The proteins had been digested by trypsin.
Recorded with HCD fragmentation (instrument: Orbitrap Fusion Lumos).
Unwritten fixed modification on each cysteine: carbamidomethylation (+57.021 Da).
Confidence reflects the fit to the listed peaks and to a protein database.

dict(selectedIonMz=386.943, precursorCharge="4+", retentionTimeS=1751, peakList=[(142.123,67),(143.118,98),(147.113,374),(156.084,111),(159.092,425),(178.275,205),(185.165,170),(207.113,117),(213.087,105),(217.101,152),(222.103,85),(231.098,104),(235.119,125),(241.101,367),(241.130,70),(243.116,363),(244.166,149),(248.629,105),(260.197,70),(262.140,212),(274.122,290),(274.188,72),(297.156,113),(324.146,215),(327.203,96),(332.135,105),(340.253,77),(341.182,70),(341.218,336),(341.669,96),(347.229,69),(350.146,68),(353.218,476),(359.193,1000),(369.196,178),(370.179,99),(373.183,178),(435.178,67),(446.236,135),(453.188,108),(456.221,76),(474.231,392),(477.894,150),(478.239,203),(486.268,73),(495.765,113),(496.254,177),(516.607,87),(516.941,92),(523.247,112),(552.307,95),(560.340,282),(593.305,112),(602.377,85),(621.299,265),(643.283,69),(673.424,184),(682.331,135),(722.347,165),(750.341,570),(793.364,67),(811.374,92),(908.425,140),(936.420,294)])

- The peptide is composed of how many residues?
  The peptide has 12 residues.

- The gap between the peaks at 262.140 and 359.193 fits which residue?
  Measured gap 97.053 versus residue mass 97.053: a match to proline (P).

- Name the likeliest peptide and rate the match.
  LTRDTFEWHPDK [secure, 99%]

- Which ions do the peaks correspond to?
  359.19 [y3], 159.09 [Imm-W], 474.23 [int(TRDT)], 147.11 [y1], 262.14 [y2], 478.24 [y4-H2O], 373.18 [int(TRD)], 496.25 [y4], 477.89 [y11+++], 682.33 [y5], 453.19 [int(EWH)], 248.63 [y4++], 341.67 [y5++], 811.37 [y6], 486.27 [b4], 341.18 [y3-H2O], 350.15 [int(HPD)], 435.18 [int(EWH-H2O)], 793.36 [y6-H2O]

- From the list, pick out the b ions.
  b4.

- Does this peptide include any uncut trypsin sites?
  1: after R3.